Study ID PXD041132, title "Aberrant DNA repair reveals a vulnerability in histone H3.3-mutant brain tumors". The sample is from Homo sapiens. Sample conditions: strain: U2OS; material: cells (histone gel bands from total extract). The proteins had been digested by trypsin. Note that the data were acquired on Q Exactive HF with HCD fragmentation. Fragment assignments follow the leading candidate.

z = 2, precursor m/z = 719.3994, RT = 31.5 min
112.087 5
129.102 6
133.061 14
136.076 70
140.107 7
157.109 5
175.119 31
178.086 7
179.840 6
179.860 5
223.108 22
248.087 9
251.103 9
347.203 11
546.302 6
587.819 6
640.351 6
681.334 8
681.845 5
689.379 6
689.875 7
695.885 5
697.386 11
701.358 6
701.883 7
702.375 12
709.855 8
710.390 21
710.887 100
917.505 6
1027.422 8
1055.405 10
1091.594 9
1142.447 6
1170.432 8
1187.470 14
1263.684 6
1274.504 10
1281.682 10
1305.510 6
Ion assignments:
parent-NH3++: 710.887
y1: 175.119
parent-H2O++: 710.390
y3: 347.203
y11: 1281.682
b9: 1091.594
b11: 1263.684
b9++: 546.302
b6-H2O: 689.379
b10-H2O++: 587.819
y8: 917.505
R-NH3 immonium: 112.087
y1-H2O: 157.109
Interpretation: RLNHSVAK[+56.0262]ETAR, 40%
Neutral mass: 1436.784 Da